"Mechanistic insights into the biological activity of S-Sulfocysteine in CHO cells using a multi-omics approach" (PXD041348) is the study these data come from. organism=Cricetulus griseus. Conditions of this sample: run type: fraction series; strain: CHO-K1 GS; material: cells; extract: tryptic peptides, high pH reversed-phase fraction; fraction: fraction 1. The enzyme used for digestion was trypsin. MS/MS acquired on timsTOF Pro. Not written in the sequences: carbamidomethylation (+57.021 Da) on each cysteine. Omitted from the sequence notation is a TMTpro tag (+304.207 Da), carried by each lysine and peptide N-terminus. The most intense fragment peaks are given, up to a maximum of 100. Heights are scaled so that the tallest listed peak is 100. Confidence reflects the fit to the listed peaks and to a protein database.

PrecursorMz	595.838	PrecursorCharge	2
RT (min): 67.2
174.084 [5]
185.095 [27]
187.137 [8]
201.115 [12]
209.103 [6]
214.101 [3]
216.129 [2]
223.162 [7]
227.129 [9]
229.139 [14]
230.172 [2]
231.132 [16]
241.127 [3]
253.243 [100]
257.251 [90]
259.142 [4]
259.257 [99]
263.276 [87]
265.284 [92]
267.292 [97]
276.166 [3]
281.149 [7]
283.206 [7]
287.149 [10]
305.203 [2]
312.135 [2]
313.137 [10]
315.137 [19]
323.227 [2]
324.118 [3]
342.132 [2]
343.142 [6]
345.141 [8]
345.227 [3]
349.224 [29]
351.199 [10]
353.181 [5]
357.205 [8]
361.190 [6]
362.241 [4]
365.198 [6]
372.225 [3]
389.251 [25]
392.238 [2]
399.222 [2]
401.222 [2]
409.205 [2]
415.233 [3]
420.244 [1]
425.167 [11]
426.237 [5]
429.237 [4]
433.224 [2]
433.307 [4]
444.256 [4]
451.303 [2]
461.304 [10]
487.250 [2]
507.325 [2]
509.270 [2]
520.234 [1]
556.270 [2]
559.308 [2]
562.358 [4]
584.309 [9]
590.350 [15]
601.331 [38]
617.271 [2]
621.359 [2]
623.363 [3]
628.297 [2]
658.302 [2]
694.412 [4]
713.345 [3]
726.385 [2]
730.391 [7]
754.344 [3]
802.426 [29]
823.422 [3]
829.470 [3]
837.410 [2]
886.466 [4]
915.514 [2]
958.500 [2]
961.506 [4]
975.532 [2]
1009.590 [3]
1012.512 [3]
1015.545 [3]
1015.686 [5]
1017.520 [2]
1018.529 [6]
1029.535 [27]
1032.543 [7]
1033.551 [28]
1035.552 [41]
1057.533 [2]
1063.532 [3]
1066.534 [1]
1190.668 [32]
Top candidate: GVEPDLTR
Certainty: long shot
Peak labels: 276.166 -> y2, 389.251 -> y3, 601.331 -> y5, 362.241 -> b1, 461.304 -> b2, 590.350 -> b3, 802.426 -> b5, 915.514 -> b6, 259.142 -> y2-NH3, 372.225 -> y3-NH3, 487.250 -> y4-NH3, 584.309 -> y5-NH3, 713.345 -> y6-NH3, 433.307 -> a2, 562.358 -> a3, 1190.668 -> parent